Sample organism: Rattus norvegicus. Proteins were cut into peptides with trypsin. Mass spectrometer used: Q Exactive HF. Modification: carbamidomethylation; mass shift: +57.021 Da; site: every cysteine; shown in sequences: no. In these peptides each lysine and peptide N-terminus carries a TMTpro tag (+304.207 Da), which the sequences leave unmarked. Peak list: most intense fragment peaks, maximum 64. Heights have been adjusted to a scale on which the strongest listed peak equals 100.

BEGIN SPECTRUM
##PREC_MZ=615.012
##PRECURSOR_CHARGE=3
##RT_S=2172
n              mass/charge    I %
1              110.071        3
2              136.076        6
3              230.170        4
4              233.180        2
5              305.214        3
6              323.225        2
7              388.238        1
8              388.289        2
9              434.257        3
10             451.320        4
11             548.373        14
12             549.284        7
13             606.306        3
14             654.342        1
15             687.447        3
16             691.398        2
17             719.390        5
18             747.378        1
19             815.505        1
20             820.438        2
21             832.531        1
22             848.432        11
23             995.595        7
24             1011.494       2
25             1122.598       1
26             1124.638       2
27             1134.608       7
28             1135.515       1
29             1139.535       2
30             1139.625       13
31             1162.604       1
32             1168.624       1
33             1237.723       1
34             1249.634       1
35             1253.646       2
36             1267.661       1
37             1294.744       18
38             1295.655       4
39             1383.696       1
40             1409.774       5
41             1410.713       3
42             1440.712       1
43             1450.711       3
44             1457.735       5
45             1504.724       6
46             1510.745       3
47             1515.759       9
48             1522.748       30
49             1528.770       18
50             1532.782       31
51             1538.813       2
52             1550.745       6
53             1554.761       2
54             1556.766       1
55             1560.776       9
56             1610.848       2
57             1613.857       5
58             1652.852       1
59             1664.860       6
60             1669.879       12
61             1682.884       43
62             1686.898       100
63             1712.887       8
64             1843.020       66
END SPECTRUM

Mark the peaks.
451.32 y1+ +K
548.37 y2+ +P
832.53 y4+ +QR
995.60 y5+ +Y
1124.64 y6+ +E
1237.72 y7+ +L
1294.74 y8+ +G
1409.77 y9+ +N[Deamidated]
434.26 b1+ +E
549.28 b2+ +N[Deamidated]
606.31 b3+ +G
719.39 b4+ +L
848.43 b5+ +E
1011.49 b6+ +Y
1295.66 b8+ +QR
687.45 y3-NH3+
815.51 y4-NH3+
691.40 a4+
820.44 a5+
1267.66 a8+
1843.02 precursor+
136.08 imm Y
305.21 cleaved tag

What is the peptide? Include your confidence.
EN[Deamidated]GLEYQRPK (confident)

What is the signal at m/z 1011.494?
The ion observed at m/z 1011.494 is b6+. It represents the first 6 residues (ENGLEY), charge 1+.

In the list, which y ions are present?
y1, y2, y4, y5, y6, y7, y8 and y9.

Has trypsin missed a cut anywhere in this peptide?
No missed sites.